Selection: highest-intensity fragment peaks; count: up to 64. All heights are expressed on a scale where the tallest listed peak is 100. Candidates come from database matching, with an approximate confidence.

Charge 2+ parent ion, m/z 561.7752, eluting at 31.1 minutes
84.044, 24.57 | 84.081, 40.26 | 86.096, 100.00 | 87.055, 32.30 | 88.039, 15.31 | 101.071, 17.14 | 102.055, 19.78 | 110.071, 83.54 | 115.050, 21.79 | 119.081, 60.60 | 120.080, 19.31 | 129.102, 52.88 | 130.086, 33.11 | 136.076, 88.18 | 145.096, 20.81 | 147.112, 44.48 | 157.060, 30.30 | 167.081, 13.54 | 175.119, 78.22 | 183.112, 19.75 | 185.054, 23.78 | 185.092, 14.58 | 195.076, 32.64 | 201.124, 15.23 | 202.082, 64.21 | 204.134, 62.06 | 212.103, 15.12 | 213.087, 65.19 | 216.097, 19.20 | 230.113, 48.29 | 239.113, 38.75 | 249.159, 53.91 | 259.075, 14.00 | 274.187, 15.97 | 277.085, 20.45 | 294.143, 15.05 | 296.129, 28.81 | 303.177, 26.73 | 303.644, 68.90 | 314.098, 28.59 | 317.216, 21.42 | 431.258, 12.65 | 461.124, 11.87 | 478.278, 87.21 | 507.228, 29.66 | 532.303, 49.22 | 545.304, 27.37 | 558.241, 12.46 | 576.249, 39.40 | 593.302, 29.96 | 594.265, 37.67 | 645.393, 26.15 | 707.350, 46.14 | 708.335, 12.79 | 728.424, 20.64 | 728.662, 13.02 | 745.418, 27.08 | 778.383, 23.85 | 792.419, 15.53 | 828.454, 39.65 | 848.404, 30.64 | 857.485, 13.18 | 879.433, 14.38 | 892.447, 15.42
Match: SNEM[Oxidation]ITNLGK
Confidence in the match: 99%
Modified residues: oxidation on M4
Monoisotopic mass: 1121.5387 Da
Precursor error: -2.5 ppm
Bonds covered: 8 of 9
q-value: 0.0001
Source protein: tRNA (guanine(27)-N(2))-dimethyltransferase (TRMT1L, Q7Z2T5)
Location: 612-621
Taxon: Homo sapiens
Peak assignments:
147.112: y1
204.134: y2
317.216: y3
431.258: y4
532.303: y5
645.393: y6
792.419: y7
202.082: b2
129.102: y1-H2O
130.086: y1-NH3
728.424: y7-CH4SO
185.054: b2-NH3
314.098: b3-NH3
84.044: E-H2O immonium
84.081: K-NH3 immonium
86.096: L/I immonium
87.055: N immonium
102.055: E immonium
Looks chimeric with: HTGPNSPDTANDGFVR, charge 3, m/z 562.26; its peaks: y1 175.119, b2 239.113, y2 274.187, y4 478.278, b5 507.228, y5 593.302, b6 594.265, y7 778.383, y8 879.433

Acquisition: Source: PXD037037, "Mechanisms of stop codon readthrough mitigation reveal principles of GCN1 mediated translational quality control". The study's record names Caenorhabditis elegans and Homo sapiens. enzyme=trypsin. Acquired on Q Exactive HF with HCD.